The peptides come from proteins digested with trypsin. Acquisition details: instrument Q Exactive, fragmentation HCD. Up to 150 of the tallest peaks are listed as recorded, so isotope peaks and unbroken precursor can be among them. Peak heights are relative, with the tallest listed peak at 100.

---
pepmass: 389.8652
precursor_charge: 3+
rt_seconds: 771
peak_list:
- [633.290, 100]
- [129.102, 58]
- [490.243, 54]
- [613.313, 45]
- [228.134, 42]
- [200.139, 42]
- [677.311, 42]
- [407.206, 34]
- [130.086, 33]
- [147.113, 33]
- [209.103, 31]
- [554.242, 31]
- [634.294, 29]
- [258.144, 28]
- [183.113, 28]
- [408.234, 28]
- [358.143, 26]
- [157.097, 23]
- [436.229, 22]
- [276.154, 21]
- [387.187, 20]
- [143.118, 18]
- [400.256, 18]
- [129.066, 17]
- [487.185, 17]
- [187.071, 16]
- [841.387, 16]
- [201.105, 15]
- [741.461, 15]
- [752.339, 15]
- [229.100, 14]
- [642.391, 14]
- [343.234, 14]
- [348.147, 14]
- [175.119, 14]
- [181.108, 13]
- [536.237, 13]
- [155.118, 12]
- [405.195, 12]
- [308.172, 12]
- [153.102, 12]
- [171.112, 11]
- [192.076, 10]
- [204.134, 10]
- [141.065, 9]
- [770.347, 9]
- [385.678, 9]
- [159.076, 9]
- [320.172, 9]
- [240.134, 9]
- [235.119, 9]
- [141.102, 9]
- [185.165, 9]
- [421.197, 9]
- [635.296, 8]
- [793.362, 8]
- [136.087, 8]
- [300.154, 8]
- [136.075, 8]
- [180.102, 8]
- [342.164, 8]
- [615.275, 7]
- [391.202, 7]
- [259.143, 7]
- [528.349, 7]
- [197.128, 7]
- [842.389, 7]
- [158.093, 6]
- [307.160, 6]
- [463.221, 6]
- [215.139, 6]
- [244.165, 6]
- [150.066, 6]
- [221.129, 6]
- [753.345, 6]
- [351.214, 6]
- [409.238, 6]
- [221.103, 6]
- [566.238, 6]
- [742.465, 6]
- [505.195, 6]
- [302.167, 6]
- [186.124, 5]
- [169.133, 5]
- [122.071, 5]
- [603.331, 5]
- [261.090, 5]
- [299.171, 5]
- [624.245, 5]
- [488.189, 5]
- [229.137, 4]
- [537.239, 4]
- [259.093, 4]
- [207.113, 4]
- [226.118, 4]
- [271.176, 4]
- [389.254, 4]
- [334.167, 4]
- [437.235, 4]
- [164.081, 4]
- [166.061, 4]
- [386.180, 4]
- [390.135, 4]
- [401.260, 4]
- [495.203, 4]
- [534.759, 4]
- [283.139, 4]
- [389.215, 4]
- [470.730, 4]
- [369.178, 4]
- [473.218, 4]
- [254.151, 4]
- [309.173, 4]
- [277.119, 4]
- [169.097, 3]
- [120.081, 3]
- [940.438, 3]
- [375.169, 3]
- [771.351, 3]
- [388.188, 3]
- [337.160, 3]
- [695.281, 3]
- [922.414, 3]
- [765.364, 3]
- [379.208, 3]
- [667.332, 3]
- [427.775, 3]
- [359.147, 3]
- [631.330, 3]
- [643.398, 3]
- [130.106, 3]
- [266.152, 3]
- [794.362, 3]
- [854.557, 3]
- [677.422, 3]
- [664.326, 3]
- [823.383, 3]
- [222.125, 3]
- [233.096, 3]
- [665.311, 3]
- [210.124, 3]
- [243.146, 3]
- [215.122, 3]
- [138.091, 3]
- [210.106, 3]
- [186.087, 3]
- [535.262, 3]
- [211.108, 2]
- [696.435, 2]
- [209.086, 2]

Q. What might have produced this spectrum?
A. VGAVAHPMEEK, confident, 99%

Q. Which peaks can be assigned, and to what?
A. 129.102 = a2; 130.086 = y1-NH3; 130.106 = a2 isotope; 147.113 = y1; 157.097 = b2; 200.139 = a3; 210.124 = b3-H2O; 228.134 = b3; 229.137 = b3 isotope; 258.144 = y2-H2O; 276.154 = y2; 299.171 = GAVA internal; 308.172 = VAH internal; 309.173 = VAH internal isotope; 358.143 = PME internal; 359.147 = PME internal isotope; 379.208 = AVAH internal; 385.678 = y6²⁺; 386.180 = y6²⁺ isotope; 387.187 = y3-H2O; 388.188 = y3-H2O isotope; 390.135 = MEE internal; 405.195 = y3; 421.197 = y7²⁺; 470.730 = y8²⁺; 487.185 = PMEE internal; 488.189 = PMEE internal isotope; 495.203 = HPME internal; 534.759 = y10²⁺; 535.262 = y10²⁺ isotope; 536.237 = y4; 537.239 = y4 isotope; 615.275 = y5-H2O; 633.290 = y5; 634.294 = y5 isotope; 635.296 = y5 2nd isotope; 752.339 = y6-H2O; 753.345 = y6-H2O isotope; 770.347 = y6; 771.351 = y6 isotope; 841.387 = y7; 842.389 = y7 isotope

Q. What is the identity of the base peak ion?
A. The peak at m/z 633.290 comes from y5, that is, the last 5 residues (PMEEK), charge 1+.

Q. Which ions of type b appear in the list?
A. b2 and b3.

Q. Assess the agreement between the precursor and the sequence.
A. By calculation the m/z is 389.8657, which means an error of -1.4 ppm.

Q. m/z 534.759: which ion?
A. That's y10²⁺ at m/z 534.759, in other words the last 10 residues (GAVAHPMEEK), charge 2+.